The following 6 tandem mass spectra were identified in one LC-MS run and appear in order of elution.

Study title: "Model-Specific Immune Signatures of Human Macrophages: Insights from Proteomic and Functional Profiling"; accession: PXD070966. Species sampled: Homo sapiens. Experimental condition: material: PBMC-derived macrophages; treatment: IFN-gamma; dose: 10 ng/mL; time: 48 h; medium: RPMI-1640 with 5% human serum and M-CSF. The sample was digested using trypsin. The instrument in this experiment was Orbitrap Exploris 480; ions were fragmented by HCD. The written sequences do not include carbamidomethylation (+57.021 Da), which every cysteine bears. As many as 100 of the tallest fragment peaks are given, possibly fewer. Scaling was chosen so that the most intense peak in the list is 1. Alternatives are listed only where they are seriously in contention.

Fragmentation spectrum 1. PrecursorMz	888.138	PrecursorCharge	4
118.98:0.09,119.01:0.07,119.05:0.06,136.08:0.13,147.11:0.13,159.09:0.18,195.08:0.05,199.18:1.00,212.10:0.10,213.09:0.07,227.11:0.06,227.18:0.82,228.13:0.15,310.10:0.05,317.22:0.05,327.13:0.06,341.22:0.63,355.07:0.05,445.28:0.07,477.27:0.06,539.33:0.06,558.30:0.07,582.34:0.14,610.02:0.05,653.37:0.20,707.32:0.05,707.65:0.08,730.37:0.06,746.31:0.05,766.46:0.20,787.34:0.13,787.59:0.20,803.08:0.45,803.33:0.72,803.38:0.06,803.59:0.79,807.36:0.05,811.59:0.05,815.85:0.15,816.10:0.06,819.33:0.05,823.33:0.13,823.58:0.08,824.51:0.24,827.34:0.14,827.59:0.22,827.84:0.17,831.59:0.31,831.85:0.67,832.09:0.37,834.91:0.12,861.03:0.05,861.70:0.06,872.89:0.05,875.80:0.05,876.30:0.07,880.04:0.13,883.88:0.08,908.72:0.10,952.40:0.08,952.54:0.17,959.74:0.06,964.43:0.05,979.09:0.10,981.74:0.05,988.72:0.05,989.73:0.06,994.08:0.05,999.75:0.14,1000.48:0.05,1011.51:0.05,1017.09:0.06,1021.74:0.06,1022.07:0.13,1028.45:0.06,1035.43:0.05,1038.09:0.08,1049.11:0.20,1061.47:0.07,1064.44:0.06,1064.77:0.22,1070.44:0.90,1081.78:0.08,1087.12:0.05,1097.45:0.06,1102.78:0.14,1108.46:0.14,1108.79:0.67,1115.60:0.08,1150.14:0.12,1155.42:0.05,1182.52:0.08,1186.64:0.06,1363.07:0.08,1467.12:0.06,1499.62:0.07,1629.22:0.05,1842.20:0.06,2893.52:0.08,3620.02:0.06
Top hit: LINPDGSESGCGGWGHM[Oxidation]M[Oxidation]GDEGSAYWIAHQAVK
Probability: 99%
Ion assignments:
199.18 a2
1070.44 y30(3+)
227.18 b2
803.59 y30(4+) 2nd isotope
803.33 y30(4+) isotope
831.85 y31(4+) isotope
341.22 b3
803.08 y30(4+)
832.09 y31(4+) 2nd isotope
831.59 y31(4+)
766.46 y7
653.37 y6
159.09 Imm-W
952.54 y8
999.75 y28(3+)
582.34 y5
1108.46 y31(3+)
147.11 y1
136.08 Imm-Y
908.72 y25(3+)
707.65 y19(3+) isotope
1115.60 y9
883.88 parent-NH3(4+)
1038.09 y29(3+)
445.28 y4
558.30 y9(2+)
1186.64 y10
730.37 y13(2+)
327.13 internal NPD
317.22 y3
707.32 y19(3+)
807.36 y22(3+)

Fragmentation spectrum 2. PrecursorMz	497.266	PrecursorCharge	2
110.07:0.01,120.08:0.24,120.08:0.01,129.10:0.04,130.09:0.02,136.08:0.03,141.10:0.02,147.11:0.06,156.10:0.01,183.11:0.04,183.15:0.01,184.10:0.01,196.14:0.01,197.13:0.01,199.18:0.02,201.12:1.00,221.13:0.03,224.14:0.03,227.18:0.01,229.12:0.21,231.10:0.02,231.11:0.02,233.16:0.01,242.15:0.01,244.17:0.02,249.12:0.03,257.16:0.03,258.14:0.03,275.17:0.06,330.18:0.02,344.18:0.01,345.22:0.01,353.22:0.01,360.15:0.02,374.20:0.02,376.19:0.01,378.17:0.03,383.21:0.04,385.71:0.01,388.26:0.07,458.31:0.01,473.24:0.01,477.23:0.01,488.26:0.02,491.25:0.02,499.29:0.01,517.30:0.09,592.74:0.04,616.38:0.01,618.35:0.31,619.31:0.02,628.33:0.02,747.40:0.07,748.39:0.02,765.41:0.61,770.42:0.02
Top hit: DLFTELQK
Probability: 99%
Ion assignments:
201.12 a2
765.41 y6
618.35 y5
120.08 Imm-F
229.12 b2
517.30 y4
388.26 y3
747.40 y6-H2O
275.17 y2
147.11 y1
383.21 y6(2+)
129.10 y1-H2O
257.16 y2-H2O
258.14 y2-NH3
378.17 internal FTE
221.13 internal FT-CO
249.12 internal FT
130.09 y1-NH3
360.15 internal FTE-H2O
231.10 internal TE
374.20 y6-H2O(2+)
491.25 internal LFTE
231.11 internal FT-H2O
748.39 y6-NH3
488.26 parent-H2O(2+)
499.29 y4-H2O
242.15 internal LQ
344.18 internal TEL
376.19 b3
477.23 b4

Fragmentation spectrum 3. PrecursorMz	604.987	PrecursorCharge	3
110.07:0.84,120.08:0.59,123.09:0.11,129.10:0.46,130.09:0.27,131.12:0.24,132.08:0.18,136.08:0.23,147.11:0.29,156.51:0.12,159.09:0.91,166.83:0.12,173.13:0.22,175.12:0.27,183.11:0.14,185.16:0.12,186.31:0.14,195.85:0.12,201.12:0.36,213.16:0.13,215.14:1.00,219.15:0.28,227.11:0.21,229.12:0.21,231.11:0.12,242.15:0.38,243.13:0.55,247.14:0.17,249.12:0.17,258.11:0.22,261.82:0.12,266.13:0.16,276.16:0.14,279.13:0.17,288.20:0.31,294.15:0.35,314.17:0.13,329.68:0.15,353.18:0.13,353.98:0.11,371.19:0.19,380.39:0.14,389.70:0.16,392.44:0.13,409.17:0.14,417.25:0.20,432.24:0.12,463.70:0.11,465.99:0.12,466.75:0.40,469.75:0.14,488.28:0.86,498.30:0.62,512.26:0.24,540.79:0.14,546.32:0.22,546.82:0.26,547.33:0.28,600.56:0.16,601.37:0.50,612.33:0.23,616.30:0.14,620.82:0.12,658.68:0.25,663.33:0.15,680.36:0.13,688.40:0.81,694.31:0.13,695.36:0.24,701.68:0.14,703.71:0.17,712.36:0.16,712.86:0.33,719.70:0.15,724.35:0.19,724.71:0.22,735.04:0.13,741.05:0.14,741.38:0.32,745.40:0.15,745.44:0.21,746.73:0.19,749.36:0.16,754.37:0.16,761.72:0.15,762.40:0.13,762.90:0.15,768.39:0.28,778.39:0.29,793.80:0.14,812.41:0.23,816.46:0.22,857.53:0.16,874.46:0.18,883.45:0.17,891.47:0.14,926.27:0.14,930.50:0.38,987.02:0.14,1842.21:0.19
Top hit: LQQELEAANQSLAELR
Probability: 99%
Ion assignments:
488.28 y4
688.40 y6
601.37 y5
242.15 b2
930.50 y8
741.38 b6
288.20 y2
175.12 y1
812.41 b7
612.33 b5
816.46 y7
417.25 y3
371.19 internal QEL
724.35 b6-NH3
883.45 b8
314.17 internal LEA
353.18 b3-NH3

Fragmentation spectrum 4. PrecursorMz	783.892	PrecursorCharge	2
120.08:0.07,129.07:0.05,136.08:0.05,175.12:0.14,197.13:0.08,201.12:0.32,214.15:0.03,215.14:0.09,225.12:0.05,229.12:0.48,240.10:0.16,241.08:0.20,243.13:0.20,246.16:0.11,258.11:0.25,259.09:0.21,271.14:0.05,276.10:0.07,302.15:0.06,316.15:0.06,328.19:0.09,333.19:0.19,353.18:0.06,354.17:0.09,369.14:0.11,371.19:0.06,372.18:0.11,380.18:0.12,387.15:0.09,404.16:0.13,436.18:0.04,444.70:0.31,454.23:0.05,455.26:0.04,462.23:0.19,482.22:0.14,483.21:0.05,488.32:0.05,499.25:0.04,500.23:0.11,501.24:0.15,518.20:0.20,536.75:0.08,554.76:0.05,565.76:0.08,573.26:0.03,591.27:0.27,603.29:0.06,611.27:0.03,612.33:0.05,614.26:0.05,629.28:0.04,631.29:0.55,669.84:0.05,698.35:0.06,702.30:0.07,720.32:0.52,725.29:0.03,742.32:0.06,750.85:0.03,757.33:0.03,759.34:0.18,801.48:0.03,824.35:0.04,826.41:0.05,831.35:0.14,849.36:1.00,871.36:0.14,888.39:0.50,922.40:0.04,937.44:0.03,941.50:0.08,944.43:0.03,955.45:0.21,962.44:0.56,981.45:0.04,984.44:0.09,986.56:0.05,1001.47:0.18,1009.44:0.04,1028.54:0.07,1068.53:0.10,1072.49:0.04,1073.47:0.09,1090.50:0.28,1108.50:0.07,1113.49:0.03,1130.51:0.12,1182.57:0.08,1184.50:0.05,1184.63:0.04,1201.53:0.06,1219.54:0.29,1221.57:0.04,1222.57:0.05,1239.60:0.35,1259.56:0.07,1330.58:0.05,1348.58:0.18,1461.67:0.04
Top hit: DLVGNIEQNEHSVI
Probability: 99%
Ion assignments:
229.12 b2
1239.60 y11
201.12 a2
955.45 y8
482.22 b5-NH3
1068.53 y9
328.19 b3
1182.57 y10
698.35 y6
612.33 b6
826.41 y7
1222.57 y11-NH3
669.84 y12(2+)
455.26 y4
499.25 b5
937.44 y8-H2O

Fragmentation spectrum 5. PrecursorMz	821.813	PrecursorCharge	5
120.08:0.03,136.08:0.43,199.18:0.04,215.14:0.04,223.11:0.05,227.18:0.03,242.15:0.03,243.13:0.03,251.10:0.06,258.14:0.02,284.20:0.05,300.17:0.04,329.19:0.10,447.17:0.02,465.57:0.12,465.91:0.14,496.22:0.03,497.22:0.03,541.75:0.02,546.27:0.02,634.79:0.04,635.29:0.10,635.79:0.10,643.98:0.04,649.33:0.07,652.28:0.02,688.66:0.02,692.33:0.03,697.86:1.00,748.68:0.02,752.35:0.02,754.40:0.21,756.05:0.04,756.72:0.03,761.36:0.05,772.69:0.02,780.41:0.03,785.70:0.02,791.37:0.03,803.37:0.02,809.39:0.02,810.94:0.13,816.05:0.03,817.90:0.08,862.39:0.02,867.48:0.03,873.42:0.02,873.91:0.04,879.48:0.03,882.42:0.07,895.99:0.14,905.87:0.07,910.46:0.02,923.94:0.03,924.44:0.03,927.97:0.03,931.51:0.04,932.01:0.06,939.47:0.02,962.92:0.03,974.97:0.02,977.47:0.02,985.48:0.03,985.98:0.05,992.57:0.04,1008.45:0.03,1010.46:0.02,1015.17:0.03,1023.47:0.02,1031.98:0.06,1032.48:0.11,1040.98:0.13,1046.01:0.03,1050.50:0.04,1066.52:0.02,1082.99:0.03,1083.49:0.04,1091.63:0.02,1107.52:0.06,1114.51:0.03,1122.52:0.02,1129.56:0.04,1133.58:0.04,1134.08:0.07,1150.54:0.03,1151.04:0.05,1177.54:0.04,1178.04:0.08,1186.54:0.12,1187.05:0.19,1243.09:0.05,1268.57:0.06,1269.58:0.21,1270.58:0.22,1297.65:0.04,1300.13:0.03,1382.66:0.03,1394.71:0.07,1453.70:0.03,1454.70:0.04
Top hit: QHEDFVWLHDTLIETTDYAGLIIPPAPTKPDFDGPR
Probability: 90%
Ion assignments:
697.86 y13(2+)
136.08 Imm-Y
754.40 y14(2+)
1187.05 b20(2+) isotope
465.91 y13(3+) isotope
895.99 y17(2+)
1040.98 b17(2+)
810.94 y15(2+)
465.57 y13(3+)
1186.54 b20(2+)
1032.48 b17-NH3(2+)
329.19 y3
1178.04 b20-NH3(2+)
817.90 b13(2+)
882.42 b14(2+)
649.33 y12(2+)
1394.71 y13
1031.98 b17-H2O(2+)
932.01 y18(2+) isotope
284.20 internal GLI
1243.09 b21(2+)
761.36 b12(2+)
1297.65 y12
215.14 internal TL
300.17 internal WL
1129.56 y10
873.91 b14-NH3(2+)
931.51 y18(2+)
199.18 internal LI-CO
1177.54 b20-H2O(2+)
924.44 b15-H2O(2+) isotope
243.13 internal IE
227.18 internal LI
120.08 Imm-F
867.48 y16(2+)
791.37 b20(3+)
923.94 b15-H2O(2+)
242.15 internal AGL
809.39 b13-NH3(2+)
873.42 b14-H2O(2+)
803.37 y7
974.97 b16-NH3(2+)
1122.52 b18(2+)
748.68 b18(3+)
752.35 b12-H2O(2+)
447.17 internal ETTD

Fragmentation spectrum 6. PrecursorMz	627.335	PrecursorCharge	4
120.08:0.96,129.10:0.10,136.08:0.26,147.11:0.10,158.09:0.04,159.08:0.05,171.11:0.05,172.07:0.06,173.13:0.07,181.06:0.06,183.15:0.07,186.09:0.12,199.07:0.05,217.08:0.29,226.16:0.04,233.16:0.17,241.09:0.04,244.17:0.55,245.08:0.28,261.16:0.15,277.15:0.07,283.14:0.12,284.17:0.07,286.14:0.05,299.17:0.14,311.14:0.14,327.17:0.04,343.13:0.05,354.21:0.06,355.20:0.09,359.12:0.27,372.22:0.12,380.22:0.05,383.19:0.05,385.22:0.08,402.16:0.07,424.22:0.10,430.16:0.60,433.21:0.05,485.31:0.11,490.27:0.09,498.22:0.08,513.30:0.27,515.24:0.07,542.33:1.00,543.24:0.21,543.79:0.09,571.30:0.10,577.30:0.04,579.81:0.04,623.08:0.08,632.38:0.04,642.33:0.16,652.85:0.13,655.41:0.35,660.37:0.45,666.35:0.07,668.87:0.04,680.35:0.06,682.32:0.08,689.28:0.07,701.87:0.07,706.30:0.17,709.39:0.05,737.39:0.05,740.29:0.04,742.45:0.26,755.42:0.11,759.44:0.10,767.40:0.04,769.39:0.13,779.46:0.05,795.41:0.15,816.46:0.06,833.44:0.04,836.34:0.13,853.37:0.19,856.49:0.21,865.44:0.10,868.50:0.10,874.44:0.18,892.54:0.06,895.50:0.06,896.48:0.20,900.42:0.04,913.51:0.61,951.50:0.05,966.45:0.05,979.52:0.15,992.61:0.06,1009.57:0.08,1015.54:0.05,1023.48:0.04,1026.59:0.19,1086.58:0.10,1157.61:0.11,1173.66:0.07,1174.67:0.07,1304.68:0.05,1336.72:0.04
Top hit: KVDAVFVGTGDLFAAM[Oxidation]LLAWTHK
Probability: 99%
Ion assignments:
120.08 Imm-F
660.37 b6
513.30 b5
874.44 y16(2+)
642.33 y5
795.41 y14(2+)
652.85 y11(2+)
1157.61 y10
755.42 y6
868.50 y7
129.10 y1-H2O
865.44 y16-H2O(2+)
759.44 b7
571.30 y4
147.11 y1
1086.58 y9
543.79 y9(2+)
623.08 parent-NH3(4+)
385.22 y3
701.87 b14-H2O(2+)
666.35 b13-H2O(2+)
284.17 y2
816.46 b8
1304.68 y11
709.39 y12(2+)
286.14 internal VDA
737.39 b15-H2O(2+)
1015.54 y8
380.22 b7(2+)
433.21 internal DAVF
632.38 a6
Probable co-eluting peptide: DENAIYFLGNSLGLQPK (3+), giving y2 244.17, b2 245.08, b3 359.12, y3 372.22, b4 430.16, y4 485.31, y5 542.33, b5 543.24, y6 655.41, b6 706.30, y7 742.45, b7 853.37, y8 856.49, y9 913.51, b8 966.45, b9 1023.48, y10 1026.59, y11 1173.66, y12 1336.72